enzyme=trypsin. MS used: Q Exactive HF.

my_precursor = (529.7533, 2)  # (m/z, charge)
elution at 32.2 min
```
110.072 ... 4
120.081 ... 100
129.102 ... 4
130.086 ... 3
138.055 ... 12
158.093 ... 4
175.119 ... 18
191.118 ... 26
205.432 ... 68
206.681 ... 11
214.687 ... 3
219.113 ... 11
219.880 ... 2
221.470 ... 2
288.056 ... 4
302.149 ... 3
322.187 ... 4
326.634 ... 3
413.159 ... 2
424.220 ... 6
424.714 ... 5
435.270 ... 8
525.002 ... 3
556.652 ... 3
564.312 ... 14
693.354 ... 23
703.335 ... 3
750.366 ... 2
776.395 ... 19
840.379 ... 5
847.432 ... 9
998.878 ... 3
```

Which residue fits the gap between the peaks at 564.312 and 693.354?
The residue matching the gap of 129.042 is glutamate (E), residue mass 129.043.

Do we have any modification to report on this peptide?
Yes, it bears oxidation on M3.

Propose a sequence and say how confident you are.
FAM(ox)EELFR
ID confidence: 0.99

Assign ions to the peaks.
{"120.081": "imm. F", "191.118": "a2+", "693.354": "y5+", "776.395": "y6-CH4SO+", "175.119": "y1+", "564.312": "y4+", "219.113": "b2+", "847.432": "y7-CH4SO+", "435.270": "y3+", "158.093": "y1-NH3+", "322.187": "y2+", "302.149": "b3-CH4SO+"}

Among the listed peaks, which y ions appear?
y1, y2, y3, y4 and y5.

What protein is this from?
Hydrogenase maturation factor HypA (hypA, Q8U357), residues 46 to 53.